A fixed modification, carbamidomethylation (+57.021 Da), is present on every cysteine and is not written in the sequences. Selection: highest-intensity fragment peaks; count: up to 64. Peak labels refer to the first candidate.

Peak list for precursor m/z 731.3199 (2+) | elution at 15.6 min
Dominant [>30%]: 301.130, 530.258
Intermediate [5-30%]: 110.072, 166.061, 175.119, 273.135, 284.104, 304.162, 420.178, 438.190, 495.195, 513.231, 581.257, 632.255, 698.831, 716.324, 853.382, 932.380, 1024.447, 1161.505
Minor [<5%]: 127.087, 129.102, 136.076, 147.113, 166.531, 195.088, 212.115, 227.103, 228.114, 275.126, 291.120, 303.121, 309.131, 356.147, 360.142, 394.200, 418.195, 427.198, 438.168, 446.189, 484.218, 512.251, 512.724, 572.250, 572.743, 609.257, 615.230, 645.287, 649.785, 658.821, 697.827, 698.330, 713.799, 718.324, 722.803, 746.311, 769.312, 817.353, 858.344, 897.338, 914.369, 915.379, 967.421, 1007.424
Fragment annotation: [(175.119, "y_1 +R"), (304.162, "y_2 +E"), (530.258, "y_4 +PE"), (645.287, "y_5 +D"), (716.324, "y_6 +A"), (853.382, "y_7 +H"), (427.198, "y_7 2+"), (967.421, "y_8 +N"), (484.218, "y_8 2+"), (1024.447, "y_9 +G"), (512.724, "y_9 2+"), (1161.505, "y_10 +H"), (581.257, "y_10 2+"), (649.785, "y_11 2+ +H"), (301.130, "b_2 +YH"), (438.190, "b_3 +H"), (609.257, "b_5 +GN"), (746.311, "b_6 +H"), (817.353, "b_7 +A"), (932.380, "b_8 +D"), (512.251, "y_4-H2O"), (513.231, "y_4-NH3"), (418.195, "y_7-H2O 2+"), (1007.424, "y_9-NH3"), (572.250, "y_10-H2O 2+"), (572.743, "y_10-NH3 2+"), (420.178, "b_3-H2O"), (914.369, "b_8-H2O"), (273.135, "a_2"), (718.324, "a_6"), (722.803, "precursor-NH3 2+"), (195.088, "HG internal"), (227.103, "PE internal"), (275.126, "HH internal"), (309.131, "HGN internal"), (356.147, "PEE internal"), (446.189, "HHGN internal"), (110.072, "imm H"), (136.076, "imm Y"), (915.379, "b_8-H2O 13C")]
Sequence: YHHGNHADPEER
Posterior probability: 99%
Other candidates: none found
Calculated mass: 1460.6181 Da | Precursor mass error: +4.9 ppm | Explained intensity: 79% | Bond coverage: 10 of 11 | Protein match: Peroxisomal sarcosine oxidase (PIPOX, Q9P0Z9) | Residues: 272-283 | Neutral mass: 1460.625 Da

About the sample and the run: The sample was sourced from Homo sapiens. Experimental condition: clinical group: histologically normal; time: adult; material: kidney; extract: basic reversed-phase peptide fractionation; method: basic reversed-phase fractionation, LTQ Orbitrap Velos; fraction: 15. The peptide ions were fragmented by HCD.